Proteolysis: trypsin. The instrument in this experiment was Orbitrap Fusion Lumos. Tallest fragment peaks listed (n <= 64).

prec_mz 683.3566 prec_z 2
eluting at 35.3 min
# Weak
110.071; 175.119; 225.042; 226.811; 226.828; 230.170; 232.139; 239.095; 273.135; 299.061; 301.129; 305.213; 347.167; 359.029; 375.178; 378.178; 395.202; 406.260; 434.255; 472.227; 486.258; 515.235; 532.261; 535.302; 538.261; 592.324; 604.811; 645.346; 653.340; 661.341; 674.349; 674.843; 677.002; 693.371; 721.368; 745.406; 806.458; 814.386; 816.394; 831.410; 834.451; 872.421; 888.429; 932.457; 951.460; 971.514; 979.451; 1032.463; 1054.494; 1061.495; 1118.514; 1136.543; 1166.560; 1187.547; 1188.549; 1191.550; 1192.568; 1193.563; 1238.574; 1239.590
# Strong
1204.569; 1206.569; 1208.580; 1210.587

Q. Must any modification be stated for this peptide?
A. Yes. To report: a TMTpro tag on the N-terminus.

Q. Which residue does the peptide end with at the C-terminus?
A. R (arginine).

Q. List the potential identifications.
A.
  (tmtpro)-ETGEIHYGR (near certain)

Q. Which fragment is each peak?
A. immonium H (110.071); y1+ (175.119); y2+ (232.139); whole tag (305.213); y3-NH3+ (378.178); y3+ (395.202); a1+ (406.260); b1+ (434.255); b6++ (486.258); y4-NH3+ (515.235); y4+ (532.261); b2+ (535.302); b3+ (592.324); y5+ (645.346); p-H2O++ (674.349); p-NH3++ (674.843); a4+ (693.371); b4+ (721.368); a5+ (806.458); y7-NH3+ (814.386); y7+ (831.410); b5+ (834.451); y8+ (932.457); b6+ (971.514)